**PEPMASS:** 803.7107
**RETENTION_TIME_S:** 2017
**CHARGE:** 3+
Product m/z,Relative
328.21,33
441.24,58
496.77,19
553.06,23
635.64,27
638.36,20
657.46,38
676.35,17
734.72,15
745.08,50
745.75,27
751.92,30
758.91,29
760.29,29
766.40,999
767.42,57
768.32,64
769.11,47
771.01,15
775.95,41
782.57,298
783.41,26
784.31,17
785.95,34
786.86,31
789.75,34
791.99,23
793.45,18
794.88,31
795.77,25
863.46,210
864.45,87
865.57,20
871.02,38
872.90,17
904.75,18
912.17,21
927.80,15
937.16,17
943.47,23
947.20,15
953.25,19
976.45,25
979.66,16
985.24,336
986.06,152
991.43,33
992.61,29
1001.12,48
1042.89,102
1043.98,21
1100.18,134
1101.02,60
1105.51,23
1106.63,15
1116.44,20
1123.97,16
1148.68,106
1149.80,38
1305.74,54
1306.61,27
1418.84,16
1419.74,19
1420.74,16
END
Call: IPDDPEQFYAEIKPELDM[Oxidation]DK, 99%
Modified residues: oxidation on M18
Calculated monoisotopic mass: 2408.1094 Da
Intensity explained: 57%
Measured neutral mass: 2408.110 Da
Peaks accounted for: 766.40: y6; 863.46: y7; 991.43: y8; 985.24: y16^2; 1042.89: y17^2; 1100.18: y18^2; 1148.68: y19^2; 441.24: b4; 1105.51: b9; 1305.74: b11; 943.47: b16^2; 1001.12: b17^2; 864.45: y7 M+1; 1106.63: b9 M+1; 1306.61: b11 M+1

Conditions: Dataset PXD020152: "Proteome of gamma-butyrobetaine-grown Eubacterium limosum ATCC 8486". Organism of origin: Eubacterium limosum. Recorded for this sample: strain: ATCC 8486; genome: CP019962.1; material: cells; treatment: gamma-butyrobetaine as growth substrate; dose: 50 mM; medium: defined anaerobic low salt medium. Proteolysis was carried out with trypsin. Acquired on Orbitrap Fusion. Low-resolution MS/MS; allow 0.5 m/z on fragment masses.